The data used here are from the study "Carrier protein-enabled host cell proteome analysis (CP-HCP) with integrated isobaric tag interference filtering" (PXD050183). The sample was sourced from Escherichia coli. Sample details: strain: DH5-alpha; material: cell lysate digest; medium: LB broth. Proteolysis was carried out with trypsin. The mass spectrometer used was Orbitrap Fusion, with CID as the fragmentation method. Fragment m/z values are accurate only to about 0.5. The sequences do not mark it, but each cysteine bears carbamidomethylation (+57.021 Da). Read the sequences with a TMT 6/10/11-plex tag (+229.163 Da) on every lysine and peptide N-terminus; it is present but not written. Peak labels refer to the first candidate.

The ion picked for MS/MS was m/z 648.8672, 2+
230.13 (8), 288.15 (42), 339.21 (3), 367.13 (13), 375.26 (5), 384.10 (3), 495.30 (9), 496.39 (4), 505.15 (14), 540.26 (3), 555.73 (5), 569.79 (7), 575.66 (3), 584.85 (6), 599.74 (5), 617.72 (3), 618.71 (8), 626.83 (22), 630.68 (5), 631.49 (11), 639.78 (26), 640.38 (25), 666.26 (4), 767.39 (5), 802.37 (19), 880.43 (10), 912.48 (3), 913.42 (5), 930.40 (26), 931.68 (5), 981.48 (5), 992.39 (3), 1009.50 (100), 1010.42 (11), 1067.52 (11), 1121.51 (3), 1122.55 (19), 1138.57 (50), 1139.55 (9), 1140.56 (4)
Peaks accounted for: 288.15 (y2) | 631.49 (y5) | 802.37 (y7) | 930.40 (y8) | 367.13 (b1) | 495.30 (b2) | 666.26 (b4) | 767.39 (b5) | 880.43 (b6) | 1009.50 (b7) | 505.15 (b7++) | 1122.55 (b8) | 912.48 (y8-H2O) | 913.42 (y8-NH3) | 992.39 (b7-NH3) | 339.21 (a1) | 981.48 (a7) | 639.78 (precursor-H2O++) | 496.39 (b2 13C) | 1010.42 (b7 13C)
Rank 1: HQGNTIEIR [0.99]
Mods: only the fixed ones
Chemical formula: C52[13C]4H94N17[15N]O17
Error: +3.8 ppm
Share of listed intensity explained: 63%
Backbone bonds with an ion: 7 of 8
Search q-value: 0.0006
From protein: D-ribose pyranase (rbsD, Q8XAW8)
Position in protein: 94-102
Observed mass: 1295.720 Da
Order taken from the database: G3-N4